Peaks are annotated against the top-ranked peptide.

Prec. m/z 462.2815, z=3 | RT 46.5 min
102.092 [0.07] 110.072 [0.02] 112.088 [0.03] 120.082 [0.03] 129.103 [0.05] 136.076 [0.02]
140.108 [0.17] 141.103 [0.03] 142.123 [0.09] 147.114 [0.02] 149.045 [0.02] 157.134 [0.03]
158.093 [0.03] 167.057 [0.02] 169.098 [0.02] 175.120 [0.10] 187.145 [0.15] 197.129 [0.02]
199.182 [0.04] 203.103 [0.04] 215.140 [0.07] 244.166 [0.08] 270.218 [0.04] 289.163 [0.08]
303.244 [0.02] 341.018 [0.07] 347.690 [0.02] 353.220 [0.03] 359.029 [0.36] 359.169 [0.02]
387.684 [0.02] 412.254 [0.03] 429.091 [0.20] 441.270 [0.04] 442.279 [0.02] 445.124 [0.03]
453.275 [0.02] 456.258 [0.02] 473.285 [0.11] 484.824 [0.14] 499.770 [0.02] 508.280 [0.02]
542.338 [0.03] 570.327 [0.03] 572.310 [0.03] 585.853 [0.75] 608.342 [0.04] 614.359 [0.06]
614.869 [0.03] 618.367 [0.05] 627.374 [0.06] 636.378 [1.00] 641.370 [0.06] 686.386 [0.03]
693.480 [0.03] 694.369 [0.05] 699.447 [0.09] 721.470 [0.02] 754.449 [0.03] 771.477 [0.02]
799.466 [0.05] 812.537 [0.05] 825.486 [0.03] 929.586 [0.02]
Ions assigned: 112.088 immonium R-NH3, 158.093 y1-NH3, 175.120 y1, 187.145 a2, 197.129 b2-H2O, 215.140 b2, 289.163 y3, 359.169 internal SDR, 412.254 internal IK[Propionyl]GG, 456.258 y4-NH3, 473.285 y4, 484.824 y8²⁺, 542.338 y9²⁺, 585.853 y10²⁺, 627.374 y11-H2O²⁺, 636.378 y11²⁺, 686.386 b6, 699.447 y6, 771.477 a7, 799.466 b7, 812.537 y7
Best match: ITSDRLLIK[Propionyl]GGR (0.90)
Precursor mass error: +2.1 ppm
Intensity explained: 57%
Neutral mass: 1383.823 Da
Residues the ladder does not order: none

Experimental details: Taxonomy: Homo sapiens. Sample details: strain: U2OS; material: cells (histone gel bands from total extract). Proteins were digested with trypsin. The spectra come from Q Exactive HF, and fragmentation was by HCD.